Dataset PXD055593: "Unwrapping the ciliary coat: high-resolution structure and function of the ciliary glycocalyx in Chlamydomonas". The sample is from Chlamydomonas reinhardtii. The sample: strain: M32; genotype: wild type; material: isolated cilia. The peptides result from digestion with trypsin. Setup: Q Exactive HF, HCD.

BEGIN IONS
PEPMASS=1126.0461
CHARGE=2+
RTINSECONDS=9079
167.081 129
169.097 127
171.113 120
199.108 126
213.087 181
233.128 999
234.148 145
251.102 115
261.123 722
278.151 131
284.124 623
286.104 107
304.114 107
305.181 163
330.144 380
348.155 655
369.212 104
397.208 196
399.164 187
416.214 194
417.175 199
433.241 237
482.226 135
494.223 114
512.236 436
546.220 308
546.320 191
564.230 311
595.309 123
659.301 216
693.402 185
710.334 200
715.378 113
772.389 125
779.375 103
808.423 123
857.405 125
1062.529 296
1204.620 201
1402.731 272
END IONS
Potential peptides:
  DAPYSSEVPTPDALDFIQASK: very likely
Elemental formula: C100H151N23O36 | Calculated monoisotopic mass: 2250.0692 Da | Explained intensity: 53% | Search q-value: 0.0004 | Protein: Dynein-1-beta heavy chain, flagellar inner arm I1 complex (DHC10, Q9MBF8) | Residues: 1219-1239 | Taxon: Chlamydomonas reinhardtii | Order not shown by the fragments: D1-P3, Y4-V8, P9-T10, P11-L14, S20-K21
Explained peaks: 234.148 [y2] | 284.124 [b3] | 286.104 [internal SSE-H2O] | 304.114 [internal SSE] | 305.181 [y3] | 330.144 [internal PYS-H2O] | 348.155 [internal PYS] | 397.208 [internal PDAL] | 416.214 [y4-NH3] | 433.241 [y4] | 482.226 [internal PTPDA] | 512.236 [internal PDALD] | 546.320 [y5] | 564.230 [internal PYSSE] | 595.309 [internal PTPDAL] | 659.301 [internal PDALDF] | 693.402 [y6] | 808.423 [y7] | 1204.620 [y11] | 1402.731 [y13]